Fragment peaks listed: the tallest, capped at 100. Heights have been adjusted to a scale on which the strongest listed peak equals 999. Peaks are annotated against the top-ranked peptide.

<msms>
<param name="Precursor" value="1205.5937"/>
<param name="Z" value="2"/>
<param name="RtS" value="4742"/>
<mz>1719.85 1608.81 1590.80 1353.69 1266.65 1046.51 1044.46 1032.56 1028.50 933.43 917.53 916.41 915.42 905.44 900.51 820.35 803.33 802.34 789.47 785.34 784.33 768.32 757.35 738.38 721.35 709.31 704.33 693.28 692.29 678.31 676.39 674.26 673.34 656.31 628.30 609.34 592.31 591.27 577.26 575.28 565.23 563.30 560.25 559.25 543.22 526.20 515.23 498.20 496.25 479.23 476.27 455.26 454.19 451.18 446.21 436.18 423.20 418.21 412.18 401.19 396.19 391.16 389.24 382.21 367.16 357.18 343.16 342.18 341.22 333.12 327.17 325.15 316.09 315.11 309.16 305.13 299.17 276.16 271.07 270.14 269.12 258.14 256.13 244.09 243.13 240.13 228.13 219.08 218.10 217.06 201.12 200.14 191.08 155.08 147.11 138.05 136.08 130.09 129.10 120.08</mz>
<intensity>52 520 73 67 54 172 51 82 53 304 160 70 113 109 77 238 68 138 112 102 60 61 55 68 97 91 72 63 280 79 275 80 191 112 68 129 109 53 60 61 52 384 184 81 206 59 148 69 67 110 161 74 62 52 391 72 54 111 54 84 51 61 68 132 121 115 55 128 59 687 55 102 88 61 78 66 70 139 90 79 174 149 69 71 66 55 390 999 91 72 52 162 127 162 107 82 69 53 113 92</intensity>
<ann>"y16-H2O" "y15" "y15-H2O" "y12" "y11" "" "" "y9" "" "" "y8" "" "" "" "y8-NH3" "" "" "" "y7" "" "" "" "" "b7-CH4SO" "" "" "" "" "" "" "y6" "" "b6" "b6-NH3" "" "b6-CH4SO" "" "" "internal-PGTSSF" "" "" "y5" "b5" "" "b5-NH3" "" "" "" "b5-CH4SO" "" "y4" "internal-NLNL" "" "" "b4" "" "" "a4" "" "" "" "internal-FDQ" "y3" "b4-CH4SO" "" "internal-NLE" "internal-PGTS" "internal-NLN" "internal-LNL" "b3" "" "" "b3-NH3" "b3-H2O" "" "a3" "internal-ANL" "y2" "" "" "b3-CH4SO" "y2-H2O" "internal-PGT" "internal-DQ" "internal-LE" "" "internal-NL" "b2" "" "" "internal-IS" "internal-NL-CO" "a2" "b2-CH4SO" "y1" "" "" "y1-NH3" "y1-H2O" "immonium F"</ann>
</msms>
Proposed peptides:
#1 M(ox)ANLNLEPGTSSFDQIISSIEK (99%)
Modifications: oxidation on M1
Elemental formula: C103H168N26O38S
Calculated mass: 2409.1734 Da
Error: -0.2 ppm
Matched intensity: 64%
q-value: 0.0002
Order taken from the database: M1-A2, P8-T10, S12-F13

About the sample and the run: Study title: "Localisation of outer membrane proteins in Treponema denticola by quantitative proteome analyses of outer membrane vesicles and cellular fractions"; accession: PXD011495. In terms of species, the sample is from Treponema denticola ATCC 35405. Experimental condition: strain: ATCC 35405. Digestion: trypsin. Instrument for these spectra: Q Exactive.